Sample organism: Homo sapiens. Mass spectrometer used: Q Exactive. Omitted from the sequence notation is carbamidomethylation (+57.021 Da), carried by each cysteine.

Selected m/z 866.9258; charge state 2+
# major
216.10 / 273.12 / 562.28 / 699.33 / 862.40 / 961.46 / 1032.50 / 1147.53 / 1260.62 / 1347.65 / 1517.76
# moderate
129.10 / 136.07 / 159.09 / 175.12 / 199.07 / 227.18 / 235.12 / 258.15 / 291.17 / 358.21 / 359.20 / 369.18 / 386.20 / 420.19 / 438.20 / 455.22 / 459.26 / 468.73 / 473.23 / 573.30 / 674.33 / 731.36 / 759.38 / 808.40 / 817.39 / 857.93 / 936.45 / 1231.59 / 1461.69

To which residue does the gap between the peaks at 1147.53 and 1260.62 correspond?
Difference 113.09, in line with leucine or isoleucine (L/I) (residue mass 113.08).

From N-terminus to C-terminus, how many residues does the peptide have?
Its length is 15 residues.

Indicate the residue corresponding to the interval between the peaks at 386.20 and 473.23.
Gap 87.03: serine (S), residue mass 87.03.

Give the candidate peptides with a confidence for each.
SQGLSLDAVYHCLNR - 0.99

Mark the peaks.
175.12 (y1) | 562.28 (y4) | 699.33 (y5) | 862.40 (y6) | 961.46 (y7) | 1032.50 (y8) | 1147.53 (y9) | 1260.62 (y10) | 1347.65 (y11) | 674.33 (y11++) | 1517.76 (y13) | 759.38 (y13++) | 216.10 (b2) | 273.12 (b3) | 386.20 (b4) | 473.23 (b5) | 199.07 (b2-NH3) | 369.18 (b4-NH3) | 455.22 (b5-H2O) | 358.21 (a4) | 258.15 (int GLS) | 136.07 (imm. Y)

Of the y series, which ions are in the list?
y1, y4, y5, y6, y7, y8, y9, y10, y11 and y13.

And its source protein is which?
WD repeat and FYVE domain-containing protein 3 (WDFY3, Q8IZQ1), residues 2083 to 2097.

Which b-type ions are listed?
b2, b3, b4 and b5.